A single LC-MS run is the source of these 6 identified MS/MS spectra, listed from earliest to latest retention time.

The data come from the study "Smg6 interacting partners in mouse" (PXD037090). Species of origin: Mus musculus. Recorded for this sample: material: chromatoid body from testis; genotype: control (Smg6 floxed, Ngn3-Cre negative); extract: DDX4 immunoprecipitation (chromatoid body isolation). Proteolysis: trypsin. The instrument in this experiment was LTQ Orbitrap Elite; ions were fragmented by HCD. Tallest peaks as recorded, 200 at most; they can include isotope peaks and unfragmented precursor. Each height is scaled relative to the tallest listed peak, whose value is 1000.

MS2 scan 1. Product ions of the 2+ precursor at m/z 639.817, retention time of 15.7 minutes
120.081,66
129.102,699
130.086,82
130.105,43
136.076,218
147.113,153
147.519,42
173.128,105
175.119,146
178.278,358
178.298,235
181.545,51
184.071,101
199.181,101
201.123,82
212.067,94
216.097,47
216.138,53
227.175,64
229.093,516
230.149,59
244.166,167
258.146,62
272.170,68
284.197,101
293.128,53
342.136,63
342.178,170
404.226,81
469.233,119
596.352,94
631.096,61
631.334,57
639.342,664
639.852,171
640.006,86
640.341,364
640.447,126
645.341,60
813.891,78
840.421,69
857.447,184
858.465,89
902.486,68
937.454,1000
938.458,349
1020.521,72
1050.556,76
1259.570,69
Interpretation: NNIPYC[Carbamidomethyl]IATGR [0.90]
Identified fragments: y1 +R (175.119), y4 +ATG (404.226), y8 (937.454), y8^2+ (469.233), b2 +NN (229.093), b3 +I (342.178), b2-NH3 (212.067), immonium Y (136.076), y8 13C (938.458)

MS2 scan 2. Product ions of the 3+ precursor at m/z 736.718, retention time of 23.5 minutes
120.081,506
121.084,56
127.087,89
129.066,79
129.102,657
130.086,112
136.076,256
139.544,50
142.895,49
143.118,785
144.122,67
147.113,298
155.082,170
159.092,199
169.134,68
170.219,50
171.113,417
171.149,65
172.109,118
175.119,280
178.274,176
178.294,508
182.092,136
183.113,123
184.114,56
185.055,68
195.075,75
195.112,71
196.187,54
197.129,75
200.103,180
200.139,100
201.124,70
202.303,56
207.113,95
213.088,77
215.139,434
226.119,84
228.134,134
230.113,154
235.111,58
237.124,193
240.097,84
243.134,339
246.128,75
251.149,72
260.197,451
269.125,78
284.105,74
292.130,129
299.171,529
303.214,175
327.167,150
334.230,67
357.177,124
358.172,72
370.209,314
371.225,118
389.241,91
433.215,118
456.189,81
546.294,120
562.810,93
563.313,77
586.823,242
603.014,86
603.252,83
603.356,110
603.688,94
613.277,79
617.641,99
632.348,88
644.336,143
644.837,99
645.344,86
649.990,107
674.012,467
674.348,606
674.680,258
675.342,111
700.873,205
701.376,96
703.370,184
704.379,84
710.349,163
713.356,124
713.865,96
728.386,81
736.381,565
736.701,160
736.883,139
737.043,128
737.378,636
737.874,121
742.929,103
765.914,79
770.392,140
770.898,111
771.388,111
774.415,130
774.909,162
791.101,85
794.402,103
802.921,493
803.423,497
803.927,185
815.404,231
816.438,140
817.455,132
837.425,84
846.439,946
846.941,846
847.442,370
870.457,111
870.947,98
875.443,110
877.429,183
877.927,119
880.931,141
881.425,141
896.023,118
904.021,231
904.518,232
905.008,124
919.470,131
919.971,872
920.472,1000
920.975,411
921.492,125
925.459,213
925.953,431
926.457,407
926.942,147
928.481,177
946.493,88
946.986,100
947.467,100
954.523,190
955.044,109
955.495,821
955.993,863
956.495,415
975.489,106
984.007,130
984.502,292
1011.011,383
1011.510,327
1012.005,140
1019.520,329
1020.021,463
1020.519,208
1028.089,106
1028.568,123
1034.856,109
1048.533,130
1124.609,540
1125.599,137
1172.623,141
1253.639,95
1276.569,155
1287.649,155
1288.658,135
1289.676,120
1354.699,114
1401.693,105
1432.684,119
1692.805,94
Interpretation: AVQAFSGFIDSARQNNLELK [0.99]
Identified fragments: y1 +K (147.113), y2 +L (260.197), y3 +E (389.241), y10 (1172.623), y10^2+ (586.823), y11 +D (1287.649), y11^2+ (644.336), y12^2+ +I (700.873), y13^2+ +F (774.415), y14^2+ +G (802.921), y15^2+ +S (846.439), y16^2+ +F (919.971), y17^2+ +A (955.495), y18^2+ +Q (1019.520), b2 +AV (171.113), b3 +Q (299.171), b4 +A (370.209), b9 (921.492), y1-H2O (129.102), y1-NH3 (130.086), y3-H2O (371.225), y14-NH3^2+ (794.402), y15-H2O^2+ (837.425), y17-H2O^2+ (946.493), y18-NH3^2+ (1011.011), a2 (143.118), internal FSG (292.130), internal NLE (357.177), immonium F (120.081), immonium F 13C (121.084), a2 13C (144.122), y11^2+ 13C (644.837), y11^2+ 13C2 (645.344), y12^2+ 13C (701.376), y14^2+ 13C (803.423), y14^2+ 13C2 (803.927), y15^2+ 13C (846.941), y15^2+ 13C2 (847.442), y16^2+ 13C (920.472), y16^2+ 13C2 (920.975), y17^2+ 13C (955.993), y17^2+ 13C2 (956.495), y18-NH3^2+ 13C (1011.510), y18-NH3^2+ 13C2 (1012.005), y18^2+ 13C (1020.021), y18^2+ 13C2 (1020.519), y11 13C (1288.658)

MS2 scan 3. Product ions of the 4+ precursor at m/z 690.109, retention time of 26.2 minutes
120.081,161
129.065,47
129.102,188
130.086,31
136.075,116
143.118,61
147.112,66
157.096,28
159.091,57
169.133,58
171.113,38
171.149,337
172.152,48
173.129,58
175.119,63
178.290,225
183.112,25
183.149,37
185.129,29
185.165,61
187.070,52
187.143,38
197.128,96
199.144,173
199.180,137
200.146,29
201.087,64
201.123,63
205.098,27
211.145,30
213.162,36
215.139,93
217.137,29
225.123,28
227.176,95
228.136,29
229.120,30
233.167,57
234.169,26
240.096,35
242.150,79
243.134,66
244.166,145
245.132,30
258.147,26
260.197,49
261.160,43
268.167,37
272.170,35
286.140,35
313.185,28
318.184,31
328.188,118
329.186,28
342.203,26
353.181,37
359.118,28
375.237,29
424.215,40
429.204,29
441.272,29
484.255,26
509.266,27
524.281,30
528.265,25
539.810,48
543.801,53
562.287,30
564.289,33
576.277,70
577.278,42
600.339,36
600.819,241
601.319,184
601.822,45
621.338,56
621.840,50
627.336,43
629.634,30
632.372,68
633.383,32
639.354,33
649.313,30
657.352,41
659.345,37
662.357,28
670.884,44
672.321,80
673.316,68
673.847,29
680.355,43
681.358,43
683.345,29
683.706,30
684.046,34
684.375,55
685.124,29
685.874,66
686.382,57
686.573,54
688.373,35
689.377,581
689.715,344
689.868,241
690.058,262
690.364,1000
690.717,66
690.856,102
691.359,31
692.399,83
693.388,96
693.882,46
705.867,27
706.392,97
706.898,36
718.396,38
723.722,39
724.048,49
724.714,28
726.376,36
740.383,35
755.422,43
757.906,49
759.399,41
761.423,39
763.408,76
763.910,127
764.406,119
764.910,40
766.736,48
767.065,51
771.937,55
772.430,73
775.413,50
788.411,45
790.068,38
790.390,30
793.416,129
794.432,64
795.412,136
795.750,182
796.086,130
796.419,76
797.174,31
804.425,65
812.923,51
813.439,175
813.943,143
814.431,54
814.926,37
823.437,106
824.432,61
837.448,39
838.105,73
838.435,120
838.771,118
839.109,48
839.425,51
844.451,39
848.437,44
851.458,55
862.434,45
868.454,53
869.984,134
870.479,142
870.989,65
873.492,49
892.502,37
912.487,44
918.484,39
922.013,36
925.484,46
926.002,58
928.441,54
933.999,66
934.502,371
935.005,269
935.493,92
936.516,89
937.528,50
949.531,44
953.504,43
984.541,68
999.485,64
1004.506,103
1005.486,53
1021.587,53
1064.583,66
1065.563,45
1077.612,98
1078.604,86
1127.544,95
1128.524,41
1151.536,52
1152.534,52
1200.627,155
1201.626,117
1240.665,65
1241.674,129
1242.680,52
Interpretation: KFVTYSSGEQLFGLPVTDYEVLHK [0.90]
Identified fragments: y1 +K (147.112), y5^2+ (313.185), y8 +TDY (1004.506), y10 +PV (1200.627), y10^2+ (600.819), y11^2+ +L (657.352), y12^2+ +G (685.874), y13^2+ +F (759.399), b3 +KFV (375.237), b5 +TY (639.354), b6 +S (726.376), b9 +SGE (999.485), b10 +Q (1127.544), y1-H2O (129.102), y1-NH3 (130.086), y16-H2O^2+ (935.493), b5-H2O (621.338), b7-H2O (795.412), b16-H2O^2+ (868.454), immonium F (120.081), immonium Y (136.075), y10^2+ 13C (601.319), y10^2+ 13C2 (601.822), y12^2+ 13C (686.382), b7-H2O 13C (796.419), y10 13C (1201.626)

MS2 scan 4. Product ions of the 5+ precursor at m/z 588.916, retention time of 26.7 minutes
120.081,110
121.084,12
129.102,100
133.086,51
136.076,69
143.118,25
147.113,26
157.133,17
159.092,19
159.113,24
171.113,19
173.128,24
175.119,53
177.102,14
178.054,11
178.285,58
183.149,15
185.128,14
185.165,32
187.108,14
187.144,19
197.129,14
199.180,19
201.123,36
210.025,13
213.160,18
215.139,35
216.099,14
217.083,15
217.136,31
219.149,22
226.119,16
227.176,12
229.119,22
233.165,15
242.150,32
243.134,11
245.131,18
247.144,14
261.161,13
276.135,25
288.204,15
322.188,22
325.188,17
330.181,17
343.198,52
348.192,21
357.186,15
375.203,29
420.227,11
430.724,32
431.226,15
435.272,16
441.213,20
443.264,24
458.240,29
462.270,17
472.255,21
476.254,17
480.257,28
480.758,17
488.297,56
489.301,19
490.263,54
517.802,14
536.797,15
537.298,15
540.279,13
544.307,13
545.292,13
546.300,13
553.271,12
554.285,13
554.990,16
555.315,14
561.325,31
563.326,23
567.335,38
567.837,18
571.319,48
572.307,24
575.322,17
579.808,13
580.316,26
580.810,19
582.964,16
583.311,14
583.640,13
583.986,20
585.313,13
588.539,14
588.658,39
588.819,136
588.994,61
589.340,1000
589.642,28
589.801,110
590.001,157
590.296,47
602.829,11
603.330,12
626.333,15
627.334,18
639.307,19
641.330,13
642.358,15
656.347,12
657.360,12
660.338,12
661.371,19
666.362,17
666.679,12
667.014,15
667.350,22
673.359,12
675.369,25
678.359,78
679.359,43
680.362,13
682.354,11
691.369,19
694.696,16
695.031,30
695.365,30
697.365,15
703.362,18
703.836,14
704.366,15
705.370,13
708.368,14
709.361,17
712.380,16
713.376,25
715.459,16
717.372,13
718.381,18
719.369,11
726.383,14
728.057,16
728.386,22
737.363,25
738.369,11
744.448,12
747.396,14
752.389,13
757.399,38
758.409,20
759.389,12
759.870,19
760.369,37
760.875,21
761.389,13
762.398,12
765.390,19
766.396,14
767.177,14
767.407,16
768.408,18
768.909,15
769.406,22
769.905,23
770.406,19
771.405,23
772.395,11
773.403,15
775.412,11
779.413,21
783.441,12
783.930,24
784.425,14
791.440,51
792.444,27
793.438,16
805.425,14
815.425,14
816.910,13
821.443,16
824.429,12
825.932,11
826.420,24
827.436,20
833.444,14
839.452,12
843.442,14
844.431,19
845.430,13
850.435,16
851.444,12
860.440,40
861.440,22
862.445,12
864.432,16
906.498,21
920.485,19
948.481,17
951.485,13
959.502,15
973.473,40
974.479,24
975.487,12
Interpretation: TQHLQELFSKVPFNQALVFSNLHSR [0.90]
Identified fragments: y1 +R (175.119), y5 (626.333), y6 +S (713.376), y6^2+ (357.186), y7 +F (860.440), y7^2+ (430.724), y8 +V (959.502), y9^2+ +L (536.797), y10^2+ +A (572.307), y14^2+ (815.425), b4 (480.257), b6 +QE (737.363), b7 +L (850.435), b11^2+ (656.347), y11-H2O^2+ (627.334), y16-NH3^2+ (920.485), b8-H2O^2+ (490.263), b13-H2O^2+ (769.406), b13-NH3^2+ (769.905), b14-H2O^2+ (826.420), a6 (709.361), p-H2O^5+ (585.313), immonium F (120.081), immonium F 13C (121.084), y7^2+ 13C (431.226), y9^2+ 13C (537.298), b6 13C (738.369), b13-NH3^2+ 13C (770.406), b7 13C (851.444), y7 13C (861.440), y7 13C2 (862.445)

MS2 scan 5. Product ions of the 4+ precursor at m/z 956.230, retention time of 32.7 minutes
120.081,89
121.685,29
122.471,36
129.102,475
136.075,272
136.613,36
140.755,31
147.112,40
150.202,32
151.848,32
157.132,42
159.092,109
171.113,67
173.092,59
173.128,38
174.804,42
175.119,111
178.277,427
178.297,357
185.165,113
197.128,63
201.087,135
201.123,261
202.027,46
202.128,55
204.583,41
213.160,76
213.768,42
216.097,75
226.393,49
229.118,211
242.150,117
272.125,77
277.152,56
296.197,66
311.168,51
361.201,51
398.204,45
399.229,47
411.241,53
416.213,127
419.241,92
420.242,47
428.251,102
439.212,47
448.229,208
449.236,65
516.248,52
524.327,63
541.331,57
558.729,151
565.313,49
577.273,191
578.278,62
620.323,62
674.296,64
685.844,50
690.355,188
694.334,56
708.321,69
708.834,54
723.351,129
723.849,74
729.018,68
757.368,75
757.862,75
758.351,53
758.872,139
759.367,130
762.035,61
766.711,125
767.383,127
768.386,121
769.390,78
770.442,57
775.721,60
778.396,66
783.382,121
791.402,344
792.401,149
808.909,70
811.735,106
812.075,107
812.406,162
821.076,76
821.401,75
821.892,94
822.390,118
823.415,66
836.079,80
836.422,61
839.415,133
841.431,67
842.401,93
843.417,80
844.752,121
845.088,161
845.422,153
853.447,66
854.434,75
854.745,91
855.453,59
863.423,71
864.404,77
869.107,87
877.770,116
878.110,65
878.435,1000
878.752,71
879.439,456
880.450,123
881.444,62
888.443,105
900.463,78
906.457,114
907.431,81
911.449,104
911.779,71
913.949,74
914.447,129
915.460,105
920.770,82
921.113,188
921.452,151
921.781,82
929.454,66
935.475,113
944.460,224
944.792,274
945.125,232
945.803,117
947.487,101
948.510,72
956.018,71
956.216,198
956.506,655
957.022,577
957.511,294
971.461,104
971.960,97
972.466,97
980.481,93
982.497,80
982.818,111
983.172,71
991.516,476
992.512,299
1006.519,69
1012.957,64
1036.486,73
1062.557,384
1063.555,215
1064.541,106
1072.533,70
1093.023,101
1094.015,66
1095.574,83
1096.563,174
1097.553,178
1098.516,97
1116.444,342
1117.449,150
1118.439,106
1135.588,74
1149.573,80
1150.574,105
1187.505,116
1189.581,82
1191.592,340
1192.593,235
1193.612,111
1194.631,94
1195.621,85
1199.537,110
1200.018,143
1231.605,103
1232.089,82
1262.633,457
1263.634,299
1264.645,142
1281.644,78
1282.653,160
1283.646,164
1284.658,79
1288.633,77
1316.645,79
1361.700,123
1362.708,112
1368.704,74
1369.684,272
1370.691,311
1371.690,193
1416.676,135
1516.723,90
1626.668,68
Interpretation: AEKSEEYAEQLHVQLADKDLYVAEALSTLESWR [0.99]
Identified fragments: y1 +R (175.119), y2 +W (361.201), y3 +S (448.229), y4 +E (577.273), y5 +L (690.355), y6 +T (791.402), y7 +S (878.435), y8 +L (991.516), y9 +A (1062.557), y10 +E (1191.592), y11 +A (1262.633), y12 +V (1361.700), b2 +AE (201.087), b4 +KS (416.213), b6 +EE (674.296), b12^2+ (708.321), b13^2+ +V (757.862), b14^2+ +Q (821.892), b16^2+ +LA (913.949), b17^2+ +D (971.461), b19^2+ +KD (1093.023), b19^3+ (729.018), b20^2+ +L (1149.573), b20^3+ (766.711), b23^3+ +YVA (877.770), b25^3+ +EA (944.460), b3-H2O (311.168), b4-H2O (398.204), a2 (173.092), internal AEA (272.125), internal LADK (428.251), internal LESW (516.248), immonium Y (136.075), immonium W (159.092), y3 13C (449.236), y4 13C (578.278), y6 13C (792.401), b14^2+ 13C (822.390), b23^3+ 13C (878.110), y7 13C (879.439), y7 13C2 (880.450), b16^2+ 13C (914.447), b25^3+ 13C (944.792), b25^3+ 13C2 (945.125), b17^2+ 13C (971.960), b17^2+ 13C2 (972.466), y8 13C (992.512), y9 13C (1063.555), y10 13C (1192.593), y11 13C (1263.634), y11 13C2 (1264.645), y12 13C (1362.708)

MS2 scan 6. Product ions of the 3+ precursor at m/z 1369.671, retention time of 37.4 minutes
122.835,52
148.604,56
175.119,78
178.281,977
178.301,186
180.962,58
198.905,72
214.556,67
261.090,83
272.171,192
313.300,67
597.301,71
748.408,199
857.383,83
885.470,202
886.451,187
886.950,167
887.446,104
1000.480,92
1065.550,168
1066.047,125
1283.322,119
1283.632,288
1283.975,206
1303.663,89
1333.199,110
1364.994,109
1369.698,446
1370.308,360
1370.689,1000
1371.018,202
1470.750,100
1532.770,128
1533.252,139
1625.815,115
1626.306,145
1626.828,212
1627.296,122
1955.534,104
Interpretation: MEPAGSQGVWGLDDFQFLPFIWGSSQLIDHPHLEPR [0.90]
Identified fragments: y1 +R (175.119), y2 +P (272.171), y6 (748.408), y7 +H (885.470), y15^2+ (886.451), y26^2+ (1532.770), y27^2+ +W (1625.815), b2 +ME (261.090), b9 (857.383), y15^2+ 13C (886.950), y15^2+ 13C2 (887.446), y27^2+ 13C (1626.306)